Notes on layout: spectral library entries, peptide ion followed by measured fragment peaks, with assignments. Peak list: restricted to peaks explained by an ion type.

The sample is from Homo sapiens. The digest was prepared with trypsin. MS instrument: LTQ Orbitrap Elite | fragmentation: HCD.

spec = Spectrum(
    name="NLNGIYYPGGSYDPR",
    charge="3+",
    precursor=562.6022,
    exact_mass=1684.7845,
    mz_array=np.array([127.0865, 136.0753, 155.0801, 172.0714, 175.1191, 200.1390, 212.1028, 228.1337, 254.1621, 255.1434, 272.1714, 285.1554, 299.1344, 334.1758, 382.1693, 399.1982, 424.7012, 448.2165, 484.2863, 495.2572, 512.2828, 577.2231, 637.2930, 657.3362, 658.3163, 675.3481, 694.3173, 751.3348, 821.3807, 848.3878, 1011.4595]),
    intensity_array=np.array([1, 50, 3, 3, 8, 11, 3, 7, 1, 4, 100, 8, 4, 1, 1, 7, 4, 2, 3, 2, 3, 16, 1, 1, 4, 2, 4, 13, 1, 16, 1]),
    ion=["int(PG-28)", "Y immonium", "int(PG)", "int(NG)", "y1", "a2", "int(PGG)", "b2", "y2-18", "y2-17", "y2", "int(LNG)", "int(PGGS)", "int(GIY)", "b4-17", "b4", "y8^2+", "int(NGIY)", "a5", "b5-17", "b5", "int(PGGSYD)", "y5", "b6-18", "b6-17", "b6", "y6", "y7", "b7-17", "y8", "y9"]
)
Confidence: almost certain, 98%

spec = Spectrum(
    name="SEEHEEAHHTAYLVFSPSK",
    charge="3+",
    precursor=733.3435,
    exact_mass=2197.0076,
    mz_array=np.array([120.0806, 129.1019, 130.0858, 147.1123, 157.0969, 185.0918, 189.0869, 216.1350, 217.0817, 234.1448, 239.1138, 267.1092, 313.1872, 331.1973, 418.2295, 455.1872, 483.1836, 543.7156, 565.2976, 585.2335, 594.2380, 616.3301, 618.3079, 620.7526, 625.3311, 629.7578, 661.3188, 664.3641, 702.2836, 711.2890, 727.3393, 741.2687, 758.8261, 767.8315, 777.4498, 808.3643, 812.3042, 817.3620, 849.4187, 858.4178, 921.3704, 925.4026, 926.9491, 940.5154, 949.3618, 991.4765, 1011.5516, 1112.5977, 1249.6676]),
    intensity_array=np.array([18, 20, 18, 30, 10, 14, 34, 10, 37, 28, 13, 13, 15, 100, 48, 11, 23, 30, 35, 25, 30, 29, 12, 25, 23, 44, 8, 23, 18, 82, 42, 29, 24, 64, 21, 14, 39, 36, 10, 17, 28, 10, 16, 29, 61, 11, 38, 51, 9]),
    ion=["F immonium", "y1-18", "y1-17", "y1", "y3-18^2+", "int(SP)", "a2", "y2-18", "b2", "y2", "int(HT)", "int(EH)", "y3-18", "y3", "y4", "a4", "b4", "b9^2+", "y5", "b10-18^2+", "b10^2+", "y11-18^2+", "y16^3+", "b11-18^2+", "y11^2+", "b11^2+", "y17^3+", "y6", "b12-18^2+", "b12^2+", "precursor-18^3+", "b6", "b13-18^2+", "b13^2+", "y7", "b14-18^2+", "b7", "b14^2+", "y15-18^2+", "y15^2+", "a8", "b16-18^2+", "y16^2+", "y8", "b8", "y17^2+", "y9", "y10", "y11"]
)
Confidence: almost certain, 99%